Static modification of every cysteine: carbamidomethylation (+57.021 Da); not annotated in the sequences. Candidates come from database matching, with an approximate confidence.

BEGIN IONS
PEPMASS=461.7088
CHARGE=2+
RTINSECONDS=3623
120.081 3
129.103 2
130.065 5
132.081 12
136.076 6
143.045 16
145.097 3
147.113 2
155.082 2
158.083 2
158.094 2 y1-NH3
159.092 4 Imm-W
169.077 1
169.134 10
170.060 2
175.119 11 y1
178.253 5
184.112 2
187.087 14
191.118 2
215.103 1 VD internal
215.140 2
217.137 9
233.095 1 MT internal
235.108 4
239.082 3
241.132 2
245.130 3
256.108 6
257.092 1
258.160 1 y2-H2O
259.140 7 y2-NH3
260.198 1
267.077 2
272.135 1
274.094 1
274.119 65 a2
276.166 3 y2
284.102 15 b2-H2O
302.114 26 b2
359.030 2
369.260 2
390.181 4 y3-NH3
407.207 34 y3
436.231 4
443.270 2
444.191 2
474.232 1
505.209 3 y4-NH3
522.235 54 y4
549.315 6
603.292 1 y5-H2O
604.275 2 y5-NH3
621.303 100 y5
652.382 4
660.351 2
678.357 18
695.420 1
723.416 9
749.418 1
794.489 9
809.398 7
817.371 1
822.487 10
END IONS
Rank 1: DWVDMTR 0.99
Modifications: none
Chemical formula: C39H59N11O13S
Calculated mass: 921.4015 Da
Backbone bonds with an ion: 5 of 6
Order not shown by the fragments: D1-W2
Likely also present: LMEIFNR/2 at m/z 461.74, with b2 245.13, y3 436.23, y4 549.32, y5 678.36, y6 809.40

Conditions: Taxon: Moorella thermoacetica ATCC 39073. Protease: trypsin. Acquisition: HCD on Orbitrap Fusion Lumos.